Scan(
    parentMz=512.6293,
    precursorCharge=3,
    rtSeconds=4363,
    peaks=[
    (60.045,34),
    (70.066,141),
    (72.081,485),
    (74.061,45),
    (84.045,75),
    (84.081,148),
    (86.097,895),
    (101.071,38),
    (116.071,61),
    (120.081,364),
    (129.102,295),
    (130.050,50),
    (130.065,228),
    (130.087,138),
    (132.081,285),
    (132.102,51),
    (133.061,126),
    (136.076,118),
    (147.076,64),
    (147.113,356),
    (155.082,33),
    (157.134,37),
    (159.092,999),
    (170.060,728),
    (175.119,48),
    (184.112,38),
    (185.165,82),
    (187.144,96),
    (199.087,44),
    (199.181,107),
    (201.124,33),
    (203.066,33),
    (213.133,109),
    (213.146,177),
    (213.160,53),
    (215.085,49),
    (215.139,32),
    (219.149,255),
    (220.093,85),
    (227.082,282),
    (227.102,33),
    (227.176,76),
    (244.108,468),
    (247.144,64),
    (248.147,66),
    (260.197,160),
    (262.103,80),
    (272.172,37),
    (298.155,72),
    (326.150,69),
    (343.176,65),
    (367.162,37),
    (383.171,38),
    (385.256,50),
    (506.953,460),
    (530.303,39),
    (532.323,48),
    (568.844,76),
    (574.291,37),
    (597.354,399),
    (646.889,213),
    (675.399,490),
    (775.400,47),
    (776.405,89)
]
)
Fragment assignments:
ion	m/z
y1 +K	147.113
y1²⁺	74.061
y2 +L	260.197
y3²⁺ +I	187.144
y10²⁺	568.844
y11²⁺ +G	597.354
y12²⁺ +V	646.889
y13²⁺ +G	675.399
b2 +WG	244.108
b3 +V	343.176
y1-H2O	129.102
y1-NH3	130.087
prec-NH3³⁺	506.953
internal GP	155.082
internal IL-CO	199.181
internal PE	227.102
internal IL	227.176
immonium P	70.066
immonium V	72.081
immonium E-H2O	84.045
immonium K-NH3	84.081
immonium L/I	86.097
immonium Q	101.071
immonium W	159.092
Candidates:
1. WGVGPVRPEQGILK, near certain
PTMs: none
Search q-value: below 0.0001
Protein match: 3-isopropylmalate dehydrogenase (CNAG_00450, J9VE48)

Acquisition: Material from Cryptococcus neoformans VNI was analysed. Conditions of this sample: strain: clinical isolate 2807 (VNI); material: cytoplasmic protein extract of yeast cells; medium: minimal medium. The protein sample was treated with trypsin for digestion. Instrument of acquisition: Q Exactive HF.